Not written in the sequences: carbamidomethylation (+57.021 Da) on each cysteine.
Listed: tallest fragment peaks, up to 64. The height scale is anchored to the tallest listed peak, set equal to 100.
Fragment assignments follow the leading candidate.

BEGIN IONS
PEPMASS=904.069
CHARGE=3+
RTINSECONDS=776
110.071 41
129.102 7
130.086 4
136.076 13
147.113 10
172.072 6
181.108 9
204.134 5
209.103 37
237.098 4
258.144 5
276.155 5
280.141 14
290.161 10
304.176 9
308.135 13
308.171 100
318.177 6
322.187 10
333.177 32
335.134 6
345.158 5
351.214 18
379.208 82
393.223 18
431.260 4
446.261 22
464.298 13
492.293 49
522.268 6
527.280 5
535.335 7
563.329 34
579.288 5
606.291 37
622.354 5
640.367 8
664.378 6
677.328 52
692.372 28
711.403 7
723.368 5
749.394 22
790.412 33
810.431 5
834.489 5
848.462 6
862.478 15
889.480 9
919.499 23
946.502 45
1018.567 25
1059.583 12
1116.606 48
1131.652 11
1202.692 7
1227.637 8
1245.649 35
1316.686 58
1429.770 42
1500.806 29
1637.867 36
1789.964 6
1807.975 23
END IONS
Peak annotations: y1 +K 147.113, y2 +G 204.134, y3 +N 318.177, y4 +L 431.260, y6 +YE 723.368, b2 +NG 172.072, b3 +Y 335.134, y1-H2O 129.102, y1-NH3 130.086, Imm-Y 136.076
Best hit: NGYGFVEFEDSRDADDAVYELNGK (strong)
Calculated monoisotopic mass: 2709.1831 Da; Matched intensity: 5%; Bond coverage: 7 of 23; Observed mass: 2709.185 Da; Residues whose order the peaks leave open: N1-G2, G4-V18, Y19-E20

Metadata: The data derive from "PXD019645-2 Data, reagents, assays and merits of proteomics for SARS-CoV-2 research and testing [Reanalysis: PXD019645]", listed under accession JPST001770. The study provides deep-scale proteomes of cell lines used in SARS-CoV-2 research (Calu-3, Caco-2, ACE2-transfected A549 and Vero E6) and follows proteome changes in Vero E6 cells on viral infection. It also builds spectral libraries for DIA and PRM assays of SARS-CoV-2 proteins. The peptides result from digestion with trypsin. The instrument was Orbitrap Fusion Lumos.